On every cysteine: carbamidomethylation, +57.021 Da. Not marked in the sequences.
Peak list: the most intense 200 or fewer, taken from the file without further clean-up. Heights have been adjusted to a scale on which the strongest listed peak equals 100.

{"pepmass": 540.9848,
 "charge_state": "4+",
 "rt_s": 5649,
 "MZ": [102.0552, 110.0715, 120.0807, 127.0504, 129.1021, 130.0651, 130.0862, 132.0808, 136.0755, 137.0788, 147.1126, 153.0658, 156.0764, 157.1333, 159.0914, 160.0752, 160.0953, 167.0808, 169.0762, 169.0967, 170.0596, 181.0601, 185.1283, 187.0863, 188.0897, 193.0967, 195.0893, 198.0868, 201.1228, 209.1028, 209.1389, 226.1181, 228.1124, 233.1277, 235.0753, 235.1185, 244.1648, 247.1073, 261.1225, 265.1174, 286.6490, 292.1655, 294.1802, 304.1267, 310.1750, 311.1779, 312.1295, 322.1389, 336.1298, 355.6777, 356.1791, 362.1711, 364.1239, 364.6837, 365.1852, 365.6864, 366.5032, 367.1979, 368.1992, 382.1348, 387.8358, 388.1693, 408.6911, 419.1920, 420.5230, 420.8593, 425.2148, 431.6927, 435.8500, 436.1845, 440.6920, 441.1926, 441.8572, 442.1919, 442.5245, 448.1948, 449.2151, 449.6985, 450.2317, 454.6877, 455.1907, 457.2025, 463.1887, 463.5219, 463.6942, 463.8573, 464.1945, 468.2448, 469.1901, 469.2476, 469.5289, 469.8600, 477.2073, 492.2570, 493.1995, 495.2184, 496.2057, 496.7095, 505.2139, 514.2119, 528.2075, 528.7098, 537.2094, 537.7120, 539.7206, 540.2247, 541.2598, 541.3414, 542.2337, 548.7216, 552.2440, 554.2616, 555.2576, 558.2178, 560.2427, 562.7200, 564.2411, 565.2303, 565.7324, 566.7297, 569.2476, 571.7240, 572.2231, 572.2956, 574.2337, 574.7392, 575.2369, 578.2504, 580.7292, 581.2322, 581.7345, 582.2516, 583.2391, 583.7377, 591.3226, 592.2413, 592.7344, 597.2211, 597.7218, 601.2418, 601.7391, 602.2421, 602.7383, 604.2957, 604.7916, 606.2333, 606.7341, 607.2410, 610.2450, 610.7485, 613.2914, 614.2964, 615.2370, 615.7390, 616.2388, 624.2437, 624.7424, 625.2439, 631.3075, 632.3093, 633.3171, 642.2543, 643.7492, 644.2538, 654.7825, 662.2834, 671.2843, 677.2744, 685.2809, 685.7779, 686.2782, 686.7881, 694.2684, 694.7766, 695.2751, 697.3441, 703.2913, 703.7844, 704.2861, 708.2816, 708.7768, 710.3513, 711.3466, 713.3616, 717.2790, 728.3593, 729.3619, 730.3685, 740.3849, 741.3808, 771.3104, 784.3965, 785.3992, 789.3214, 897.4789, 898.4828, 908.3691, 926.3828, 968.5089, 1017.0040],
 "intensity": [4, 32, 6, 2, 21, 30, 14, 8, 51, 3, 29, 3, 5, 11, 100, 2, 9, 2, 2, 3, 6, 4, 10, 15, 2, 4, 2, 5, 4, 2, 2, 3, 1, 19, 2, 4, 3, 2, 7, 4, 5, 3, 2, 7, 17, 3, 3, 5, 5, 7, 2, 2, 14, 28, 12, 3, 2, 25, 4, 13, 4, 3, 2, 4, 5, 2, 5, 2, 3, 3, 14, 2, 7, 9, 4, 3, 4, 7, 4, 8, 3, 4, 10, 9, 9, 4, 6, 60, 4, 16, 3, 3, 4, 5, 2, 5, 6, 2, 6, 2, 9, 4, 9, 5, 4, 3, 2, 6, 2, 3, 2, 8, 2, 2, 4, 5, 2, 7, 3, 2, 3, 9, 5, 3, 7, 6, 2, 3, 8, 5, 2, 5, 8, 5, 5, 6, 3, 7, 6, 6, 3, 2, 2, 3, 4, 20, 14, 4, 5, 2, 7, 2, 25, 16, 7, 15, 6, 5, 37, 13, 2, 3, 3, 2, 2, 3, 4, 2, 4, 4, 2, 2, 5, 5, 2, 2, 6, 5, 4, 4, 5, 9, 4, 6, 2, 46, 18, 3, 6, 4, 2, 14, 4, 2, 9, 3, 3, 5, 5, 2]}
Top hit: EDHLM[+15.9949]FHM[+15.9949]SSWPYTGYK - almost certain, 99%
Monoisotopic mass: 2159.9081 Da
Precursor mass error: +0.9 ppm
Matched intensity: 59%
Backbone bonds with an ion: 14 of 16
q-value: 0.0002
Peak labels: y1 at 147.1126; y2 at 310.1750; y3 at 367.1979; y4 at 468.2448; y5 at 631.3075; y6 at 728.3593; y6++ at 364.6837; b3 at 382.1348; b4 at 495.2184; b5 at 642.2543; b6 at 789.3214; b7 at 926.3828; b8++ at 537.2094; b9++ at 580.7292; b10++ at 624.2437; b11++ at 717.2790; b13+++ at 565.2303; y1-H2O at 129.1021; y1-NH3 at 130.0862; y2-H2O at 292.1655; y4-H2O at 450.2317; y5-H2O at 613.2914; y6-H2O at 710.3513; y6-H2O++ at 355.6777; b3-H2O at 364.1239; b4-H2O at 477.2073; b6-H2O at 771.3104; b7-H2O at 908.3691; b7-H2O++ at 454.6877; b8-H2O++ at 528.2075; b9-H2O++ at 571.7240; b10-H2O++ at 615.2370; b11-H2O++ at 708.2816; a1 at 102.0552; internal-PY-CO at 233.1277; internal-M[+15.9949]S at 235.0753; internal-YT-H2O at 247.1073; internal-PY at 261.1225; internal-YT at 265.1174; internal-YTG-H2O at 304.1267; internal-YTG at 322.1389; internal-PYT at 362.1711; internal-PYTG at 419.1920; internal-PYTGY at 582.2516; Imm-H at 110.0715; Imm-F at 120.0807; Imm-Y at 136.0755; Imm-W at 159.0914; Imm-Y isotope at 137.0788; Imm-W isotope at 160.0953; y2 isotope at 311.1779; y6-H2O++ isotope at 356.1791; y6++ isotope at 365.1852; y6++ 2nd isotope at 365.6864; y3 isotope at 368.1992; b7-H2O++ isotope at 455.1907; y4 isotope at 469.2476; b8-H2O++ isotope at 528.7098; b8++ isotope at 537.7120; b9-H2O++ isotope at 572.2231; b9++ isotope at 581.2322; b9++ 2nd isotope at 581.7345; y5-H2O isotope at 614.2964; b10-H2O++ isotope at 615.7390; b10-H2O++ 2nd isotope at 616.2388; b10++ isotope at 624.7424; b10++ 2nd isotope at 625.2439; y5 isotope at 632.3093; y5 2nd isotope at 633.3171; b11-H2O++ isotope at 708.7768; y6 isotope at 729.3619; y6 2nd isotope at 730.3685

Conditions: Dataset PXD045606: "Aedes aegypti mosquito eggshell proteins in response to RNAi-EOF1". Species sampled: Aedes aegypti aegypti. Conditions of this sample: material: eggshell from mature ovarian follicles; extract: 6 M guanidine hydrochloride extraction, gel band; time: 4 days after blood meal. The proteins had been digested by trypsin. The mass spectrometer was Q Exactive Plus.